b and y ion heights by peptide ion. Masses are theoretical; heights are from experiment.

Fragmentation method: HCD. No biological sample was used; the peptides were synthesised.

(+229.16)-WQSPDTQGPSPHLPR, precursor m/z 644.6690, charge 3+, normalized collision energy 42
(631.340,999) = b3
(544.308,929) = b2
(272.172,829) = y2
(175.119,629) = y1
(619.367,619) = y5
(843.420,609) = b5
(860.474,559) = y8
(416.250,509) = b1
(803.452,360) = y7
(385.256,340) = y3
(261.661,320) = y4²⁺
(310.187,320) = y5²⁺
(545.294,250) = y10²⁺
(522.315,240) = y4
(706.399,230) = y6
(944.468,100) = b6
(988.532,70) = y9
(1129.548,60) = b8
(1072.526,50) = b7

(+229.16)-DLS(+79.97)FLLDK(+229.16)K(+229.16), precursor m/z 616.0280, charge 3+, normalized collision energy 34
(367.270,999) = y2²⁺
(611.402,470) = y6²⁺
(481.326,240) = y4²⁺
(345.197,230) = b1
(376.276,160) = y1
(424.784,160) = y3²⁺
(537.868,140) = y5²⁺
(458.281,100) = b2
(751.443,50) = y8²⁺
(1113.543,50) = b7
(848.561,40) = y3
(885.432,30) = b5
(694.901,20) = y7²⁺
(733.534,20) = y2
(735.904,20) = b8²⁺

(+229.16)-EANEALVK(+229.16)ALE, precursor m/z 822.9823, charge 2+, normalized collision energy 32
(692.914,999) = b9²⁺
(749.456,969) = b10²⁺
(657.395,879) = b8²⁺
(857.457,589) = b6
(956.525,519) = b7
(689.440,490) = y4
(744.373,430) = b5
(673.335,410) = b4
(359.213,390) = b1
(788.508,290) = y5
(972.629,280) = y7
(430.250,220) = b2
(1286.752,220) = y10
(901.592,200) = y6
(544.293,180) = b3
(1215.715,140) = y9
(1101.672,120) = y8

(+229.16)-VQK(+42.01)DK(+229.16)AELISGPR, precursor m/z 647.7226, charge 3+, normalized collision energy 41
(650.387,999) = b7²⁺
(329.239,669) = b1
(742.430,529) = b4
(600.369,500) = y9²⁺
(642.393,440) = y6
(175.119,360) = y1
(457.297,360) = b2
(706.929,330) = b8²⁺
(416.225,320) = y4
(329.193,240) = y3
(585.866,230) = b6²⁺
(627.403,210) = b3
(550.347,200) = b5²⁺
(529.309,190) = y5
(806.965,180) = y12²⁺
(842.473,180) = y8
(884.024,170) = b12²⁺
(272.172,140) = y2
(771.436,140) = y7
(763.471,110) = b9²⁺
(657.883,70) = y10²⁺
(742.935,70) = y11²⁺
(835.498,50) = b11²⁺

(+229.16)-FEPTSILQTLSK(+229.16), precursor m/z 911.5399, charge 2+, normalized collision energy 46
(506.281,999) = b2
(377.239,809) = b1
(791.414,450) = b5
(463.308,380) = y2
(376.276,290) = y1
(576.392,170) = y3
(704.382,170) = b4
(677.440,160) = y4
(904.498,150) = b6
(603.334,100) = b3
(918.582,80) = y6
(1017.582,80) = b7
(805.498,70) = y5
(1145.640,30) = b8
(1031.666,10) = y7

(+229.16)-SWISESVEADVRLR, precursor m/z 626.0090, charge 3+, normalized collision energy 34
(272.190,999) = y4²⁺
(616.366,200) = b3
(365.222,190) = y6²⁺
(175.119,160) = y1
(522.793,140) = y9²⁺
(832.440,90) = b5
(503.282,80) = b2
(919.472,80) = b6
(1333.647,80) = b10
(703.398,60) = b4
(794.912,60) = b12²⁺
(851.454,60) = b13²⁺
(288.203,50) = y2
(543.373,50) = y4
(630.831,50) = y11²⁺
(729.437,50) = y6
(317.202,40) = b1
(658.399,40) = y5
(780.412,40) = y13²⁺
(429.743,30) = y7²⁺
(444.304,30) = y3
(479.277,30) = y8²⁺
(687.373,30) = y12²⁺
(1147.583,30) = b8
(329.703,20) = y5²⁺

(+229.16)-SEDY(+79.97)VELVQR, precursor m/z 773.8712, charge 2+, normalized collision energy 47
(561.272,999) = b3
(175.119,899) = y1
(804.301,350) = b4
(303.178,280) = y2
(317.202,260) = b1
(515.330,230) = y4
(446.245,200) = b2
(402.246,170) = y3
(1032.412,140) = b6
(903.370,130) = b5
(644.373,50) = y5
(743.441,30) = y6
(986.471,30) = y7
(1145.496,10) = b7

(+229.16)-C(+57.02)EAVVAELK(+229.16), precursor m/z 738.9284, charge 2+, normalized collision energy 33
(689.349,999) = b4
(590.281,909) = b3
(988.497,849) = b7
(519.243,759) = b2
(689.440,739) = y4
(376.276,719) = y1
(489.360,709) = y2
(788.417,579) = b5
(788.508,569) = y5
(859.455,569) = b6
(390.201,480) = b1
(958.613,480) = y7
(1087.656,470) = y8
(887.576,430) = y6
(618.402,420) = y3
(1101.581,330) = b8

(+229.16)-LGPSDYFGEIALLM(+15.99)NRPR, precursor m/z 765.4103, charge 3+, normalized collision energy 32
(343.254,999) = b1
(699.387,999) = b5
(798.422,999) = y13²⁺
(1195.583,999) = b9
(862.451,749) = b6
(976.488,749) = y17²⁺
(272.172,500) = y2
(175.119,250) = y1
(400.276,250) = b2
(550.324,250) = y9²⁺
(947.978,250) = y16²⁺
(1009.519,250) = b7
(1012.030,250) = b16²⁺
(1066.541,250) = b8

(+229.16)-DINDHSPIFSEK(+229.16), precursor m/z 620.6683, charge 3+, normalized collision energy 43
(687.351,999) = b4
(739.419,360) = y4
(592.350,350) = y3
(376.276,300) = y1
(345.197,270) = b1
(412.709,200) = b5²⁺
(572.324,200) = b3
(456.225,160) = b6²⁺
(458.281,140) = b2
(505.318,140) = y2
(949.556,80) = y6
(504.751,70) = b7²⁺
(824.410,60) = b5
(852.503,60) = y5
(911.442,20) = b6
(1036.588,10) = y7

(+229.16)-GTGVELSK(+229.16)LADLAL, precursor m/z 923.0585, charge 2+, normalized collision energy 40
(765.451,999) = b11²⁺
(673.372,310) = b5
(615.877,280) = b8²⁺
(672.419,170) = b9²⁺
(544.329,160) = b4
(445.261,140) = b3
(786.456,140) = b6
(707.937,130) = b10²⁺
(287.192,110) = b1
(857.511,100) = b13²⁺
(873.488,100) = b7
(388.239,90) = b2
(821.993,90) = b12²⁺
(729.442,40) = y12²⁺
(1059.661,30) = y8
(615.371,20) = y6
(972.629,20) = y7
(1172.745,20) = y9
(203.139,10) = y2
(316.223,10) = y3
(1230.746,10) = b8
(1457.878,10) = y12

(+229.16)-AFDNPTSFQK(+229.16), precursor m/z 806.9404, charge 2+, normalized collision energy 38
(563.303,999) = b3
(301.207,599) = b1
(376.276,450) = y1
(677.346,360) = b4
(504.334,250) = y2
(936.535,220) = y6
(448.276,210) = b2
(738.435,160) = y4
(651.403,140) = y3
(1050.578,90) = y7
(875.446,60) = b6
(962.478,60) = b7
(774.398,50) = b5
(839.482,50) = y5
(1109.547,20) = b8
(1165.605,20) = y8
(1237.605,20) = b9
(1312.673,20) = y9

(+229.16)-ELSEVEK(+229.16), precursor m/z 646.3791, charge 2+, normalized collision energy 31
(359.213,999) = b1
(376.276,859) = y1
(933.545,779) = y6
(820.461,759) = y5
(472.297,679) = b2
(604.387,639) = y3
(916.482,609) = b6
(688.371,529) = b4
(505.318,500) = y2
(787.440,450) = b5
(559.329,440) = b3
(733.429,210) = y4

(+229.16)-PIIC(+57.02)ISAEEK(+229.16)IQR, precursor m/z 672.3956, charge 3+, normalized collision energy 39
(553.391,999) = b3
(175.119,970) = y1
(440.307,956) = b2
(713.422,757) = b4
(1189.674,471) = y8
(387.263,457) = y4²⁺
(788.440,442) = y11²⁺
(800.463,400) = b10²⁺
(731.898,385) = y10²⁺
(451.785,371) = y5²⁺
(921.034,357) = b12²⁺
(303.178,214) = y2
(1462.789,214) = y10
(826.506,200) = b5
(595.341,171) = y8²⁺
(902.562,171) = y5
(416.262,157) = y3
(651.883,157) = y9²⁺
(773.519,157) = y4
(913.538,157) = b6
(1102.642,143) = y7
(1302.758,143) = y9
(857.005,128) = b11²⁺
(844.982,114) = y12²⁺
(1031.605,114) = y6
(551.825,100) = y7²⁺
(1113.618,100) = b8
(516.306,71) = y6²⁺
(984.575,57) = b7
(1242.660,57) = b9
(1575.873,57) = y11
(327.223,43) = b1